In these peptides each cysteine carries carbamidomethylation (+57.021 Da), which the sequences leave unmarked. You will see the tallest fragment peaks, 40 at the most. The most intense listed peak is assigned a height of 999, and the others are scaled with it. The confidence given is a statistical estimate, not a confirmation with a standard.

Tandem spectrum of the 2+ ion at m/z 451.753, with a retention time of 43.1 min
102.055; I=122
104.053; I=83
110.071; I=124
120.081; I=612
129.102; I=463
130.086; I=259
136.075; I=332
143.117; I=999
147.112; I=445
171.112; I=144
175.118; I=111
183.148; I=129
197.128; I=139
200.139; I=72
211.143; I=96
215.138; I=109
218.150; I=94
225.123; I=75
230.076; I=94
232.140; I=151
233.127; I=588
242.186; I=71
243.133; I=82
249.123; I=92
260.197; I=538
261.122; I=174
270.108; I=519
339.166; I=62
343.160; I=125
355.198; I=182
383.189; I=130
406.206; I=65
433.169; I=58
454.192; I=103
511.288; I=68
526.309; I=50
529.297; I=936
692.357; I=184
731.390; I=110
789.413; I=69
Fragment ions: y1 +K (147.112); y2 +L (260.197); y5 +PGD (529.297); y6 +Y (692.357); y7 +P (789.413); b2 +IP (211.143); y1-H2O (129.102); y1-NH3 (130.086); y2-H2O (242.186); y5-H2O (511.288); a2 (183.148); PGD internal (270.108); PGDL internal (383.189); YPGD internal (433.169); imm. Y (136.075)
Match: IPYPGDLK, high, 99%
Formula: C43H67N9O12
Monoisotopic mass: 901.4909 Da
Cleavages seen: 5 of 7
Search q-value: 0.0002

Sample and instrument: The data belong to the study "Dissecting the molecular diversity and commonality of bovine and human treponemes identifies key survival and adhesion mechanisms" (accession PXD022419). Sample details: material: cell pellet. The protease here was trypsin. What were the spectra measured on? Q Exactive.